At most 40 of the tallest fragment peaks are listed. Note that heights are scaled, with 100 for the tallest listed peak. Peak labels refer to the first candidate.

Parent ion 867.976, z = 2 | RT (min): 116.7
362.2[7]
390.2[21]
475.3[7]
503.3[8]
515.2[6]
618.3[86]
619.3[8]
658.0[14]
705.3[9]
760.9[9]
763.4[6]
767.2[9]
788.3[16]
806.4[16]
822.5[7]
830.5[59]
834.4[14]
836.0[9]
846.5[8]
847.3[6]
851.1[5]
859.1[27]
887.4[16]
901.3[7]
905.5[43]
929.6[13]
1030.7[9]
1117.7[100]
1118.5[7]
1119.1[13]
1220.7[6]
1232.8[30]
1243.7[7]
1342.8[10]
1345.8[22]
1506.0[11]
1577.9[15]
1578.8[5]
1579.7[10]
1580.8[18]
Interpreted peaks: [(830.5, "y_8"), (929.6, "y_9 +V"), (1030.7, "y_10 +T"), (1117.7, "y_11 +S"), (1232.8, "y_12 +D"), (1345.8, "y_13 +I"), (390.2, "b_1 +[TMT6plex]-C[Carbamidomethyl]"), (503.3, "b_2 +I"), (618.3, "b_3 +D"), (705.3, "b_4 +S"), (806.4, "b_5 +T"), (905.5, "b_6 +V"), (1243.7, "b_10"), (1342.8, "b_11 +V"), (788.3, "b_5-H2O"), (887.4, "b_6-H2O"), (362.2, "a_1"), (859.1, "precursor-H2O^2"), (619.3, "b_3 isotope")]
Putative peptide: [TMT6plex]-C[Carbamidomethyl]IDSTVPAAVVFAR - confident, 99%
Mods: a TMT 6/10/11-plex tag on the N-terminus and carbamidomethylation on C1 | Molecular formula: C74[13C]4H128N19[15N]O22S | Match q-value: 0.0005 | Source protein: rRNA 2'-O-methyltransferase fibrillarin (PAPYR_3237, A0ABQ8UQ75) | Taxon: Paratrimastix pyriformis | Observed mass: 1733.937 Da | Order taken from the database: P7-V10, F12-R14

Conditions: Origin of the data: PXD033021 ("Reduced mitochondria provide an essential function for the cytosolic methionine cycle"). Species: Paratrimastix pyriformis. Sample details: material: cells; tmt channels: differential centrifugation subcellular fractions (LOPIT). Protease used: trypsin. Tandem mass spectra were obtained on Orbitrap Fusion by means of CID fragmentation. Fragment masses are of low resolution, good to about 0.5 m/z.